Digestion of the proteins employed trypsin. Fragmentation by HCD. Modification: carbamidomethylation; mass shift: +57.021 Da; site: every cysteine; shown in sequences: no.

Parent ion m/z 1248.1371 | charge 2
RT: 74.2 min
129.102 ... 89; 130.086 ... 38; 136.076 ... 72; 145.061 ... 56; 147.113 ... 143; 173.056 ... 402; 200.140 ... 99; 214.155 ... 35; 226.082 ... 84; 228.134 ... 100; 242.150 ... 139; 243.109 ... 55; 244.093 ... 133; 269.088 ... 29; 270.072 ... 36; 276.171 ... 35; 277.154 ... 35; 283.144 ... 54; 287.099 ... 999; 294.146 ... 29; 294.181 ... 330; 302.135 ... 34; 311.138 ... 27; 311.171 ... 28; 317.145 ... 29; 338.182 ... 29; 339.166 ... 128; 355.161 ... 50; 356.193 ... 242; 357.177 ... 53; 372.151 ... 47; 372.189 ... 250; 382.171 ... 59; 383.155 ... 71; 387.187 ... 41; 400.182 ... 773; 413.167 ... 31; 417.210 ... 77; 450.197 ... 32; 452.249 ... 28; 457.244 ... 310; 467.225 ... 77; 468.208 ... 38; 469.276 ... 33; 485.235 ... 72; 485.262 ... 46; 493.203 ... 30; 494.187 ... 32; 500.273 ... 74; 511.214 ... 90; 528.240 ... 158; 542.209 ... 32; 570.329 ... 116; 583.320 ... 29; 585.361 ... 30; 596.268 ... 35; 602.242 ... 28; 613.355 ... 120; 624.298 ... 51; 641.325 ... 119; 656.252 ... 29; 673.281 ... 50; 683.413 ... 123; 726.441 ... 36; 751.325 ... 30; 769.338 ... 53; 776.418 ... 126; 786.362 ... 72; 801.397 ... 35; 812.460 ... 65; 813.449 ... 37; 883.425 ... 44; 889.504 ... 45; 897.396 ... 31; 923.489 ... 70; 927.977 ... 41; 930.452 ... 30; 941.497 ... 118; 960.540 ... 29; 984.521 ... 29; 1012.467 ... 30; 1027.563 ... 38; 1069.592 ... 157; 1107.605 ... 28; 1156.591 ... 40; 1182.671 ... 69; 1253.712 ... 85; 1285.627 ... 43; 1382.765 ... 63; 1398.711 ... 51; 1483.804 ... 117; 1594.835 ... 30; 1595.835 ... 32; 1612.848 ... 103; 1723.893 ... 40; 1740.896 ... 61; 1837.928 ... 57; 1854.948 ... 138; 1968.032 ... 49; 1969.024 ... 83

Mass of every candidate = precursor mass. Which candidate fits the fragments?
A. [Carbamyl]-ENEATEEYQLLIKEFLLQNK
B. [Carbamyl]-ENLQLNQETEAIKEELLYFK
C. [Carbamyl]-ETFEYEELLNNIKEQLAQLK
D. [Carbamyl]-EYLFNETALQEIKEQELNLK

B; [Carbamyl]-ENLQLNQETEAIKEELLYFK. How many b and y ions does each candidate match? 3 for A, 25 for B, 2 for C and 3 for D.

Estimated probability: 99%
Interpreted peaks: 129.10 = y(1)-H2O, 130.09 = y(1)-NH3, 136.08 = imm Y, 145.06 = a(1), 147.11 = y(1), 173.06 = b(1), 200.14 = int. NL-CO, 214.16 = int. LQ-CO, 228.13 = int. NL, 242.15 = int. LQ, 243.11 = int. NQ, 269.09 = b(2)-H2O, 270.07 = b(2)-NH3, 276.17 = y(2)-H2O, 277.15 = y(2)-NH3, 283.14 = int. YF-CO, 287.10 = b(2), 294.18 = y(2), 302.14 = int. TEA, 311.14 = int. YF, 356.19 = int. NLQ, 372.15 = int. NQE, 372.19 = a(3), 382.17 = b(3)-H2O, 383.16 = b(3)-NH3, 387.19 = int. KEE, 400.18 = b(3), 457.24 = y(3), 469.28 = int. NLQL, 485.24 = int. LNQE, 485.26 = int. EELL, 500.27 = int. IKEE, 511.21 = b(4)-NH3, 528.24 = b(4), 570.33 = y(4), 624.30 = b(5)-NH3, 641.33 = b(5), 683.41 = y(5), 812.46 = y(6), 883.43 = b(7), 923.49 = y(7)-H2O, 927.98 = y(15) 2+, 941.50 = y(7), 984.52 = y(16) 2+, 1012.47 = b(8), 1069.59 = y(8), 1182.67 = y(9), 1253.71 = y(10), 1382.77 = y(11), 1483.80 = y(12), 1594.84 = y(13)-H2O, 1595.84 = y(13)-H2O iso1, 1612.85 = y(13), 1723.89 = y(14)-NH3, 1740.90 = y(14), 1837.93 = y(15)-NH3, 1854.95 = y(15), 1968.03 = y(16), 1969.02 = y(16) iso1